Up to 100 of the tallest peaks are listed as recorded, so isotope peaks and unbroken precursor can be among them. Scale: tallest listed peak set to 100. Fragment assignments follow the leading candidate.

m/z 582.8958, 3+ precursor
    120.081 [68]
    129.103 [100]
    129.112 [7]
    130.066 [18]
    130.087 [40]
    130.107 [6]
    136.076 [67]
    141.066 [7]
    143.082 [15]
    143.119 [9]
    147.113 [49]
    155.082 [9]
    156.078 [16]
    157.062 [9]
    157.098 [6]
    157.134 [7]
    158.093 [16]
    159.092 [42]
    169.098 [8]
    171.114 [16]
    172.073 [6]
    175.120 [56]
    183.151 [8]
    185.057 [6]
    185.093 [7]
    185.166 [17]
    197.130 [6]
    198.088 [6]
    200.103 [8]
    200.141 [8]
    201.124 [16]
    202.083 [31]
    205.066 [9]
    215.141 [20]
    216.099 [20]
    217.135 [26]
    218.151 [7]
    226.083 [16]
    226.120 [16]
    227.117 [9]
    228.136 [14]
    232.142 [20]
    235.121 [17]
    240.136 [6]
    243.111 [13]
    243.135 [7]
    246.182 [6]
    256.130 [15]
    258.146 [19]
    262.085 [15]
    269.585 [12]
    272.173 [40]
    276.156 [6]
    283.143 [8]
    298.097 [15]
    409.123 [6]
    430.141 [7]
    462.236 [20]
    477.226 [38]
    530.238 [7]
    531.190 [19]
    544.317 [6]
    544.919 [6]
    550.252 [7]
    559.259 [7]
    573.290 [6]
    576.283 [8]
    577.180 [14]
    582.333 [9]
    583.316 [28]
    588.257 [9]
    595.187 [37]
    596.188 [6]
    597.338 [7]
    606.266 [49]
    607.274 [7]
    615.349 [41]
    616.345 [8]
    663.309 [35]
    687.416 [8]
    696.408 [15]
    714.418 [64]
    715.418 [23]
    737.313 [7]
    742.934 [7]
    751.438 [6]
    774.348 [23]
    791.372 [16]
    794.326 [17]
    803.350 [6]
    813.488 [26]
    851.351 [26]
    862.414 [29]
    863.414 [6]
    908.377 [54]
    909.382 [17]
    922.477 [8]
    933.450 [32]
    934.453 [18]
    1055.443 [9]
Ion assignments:
  175.12 y1
  232.14 y2
  477.23 y4
  606.27 y5
  737.31 y6
  794.33 y7
  851.35 y8
  908.38 y9
  1055.44 y10
  205.07 b2
  262.09 b3
  409.12 b4
  595.19 b6
  158.09 y1-NH3
  588.26 y5-H2O
  141.07 b2-CH4SO
  198.09 b3-CH4SO
  531.19 b6-CH4SO
  577.18 b6-H2O
  172.07 int. GGG
  120.08 imm. F
  596.19 b6 isotope
  607.27 y5 isotope
  909.38 y9 isotope
Match: M[Oxidation]GGM[Oxidation]EGPFGGGMENMGR (confident, 99%)
Modifications: oxidation on M1 and oxidation on M4
Precursor mass error: +1.5 ppm
Explained intensity: 28%
Bond coverage: 13 of 16
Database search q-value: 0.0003
Observed mass: 1745.666 Da
Order not shown by the fragments: M1-G2, E5-G6, N14-M15
Probably mixed in: KTNLSAVVAAQSNWEK, charge 3, m/z 582.65; its peaks: y1 147.11, y2 276.16, y3 462.24, y4 576.28, b6 615.35, y5 663.31, b7 714.42, y6 791.37, b8 813.49, y7 862.41, y8 933.45

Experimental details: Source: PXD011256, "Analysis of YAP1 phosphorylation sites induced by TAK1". Taxon: Homo sapiens. Sample details: strain: HEK293T; material: cells; genotype: Flag-YAP with HA-TAK1 overexpression; extract: anti-Flag immunoprecipitate (YAP). Digested with trypsin. MS/MS on LTQ Orbitrap Elite, fragmentation by HCD.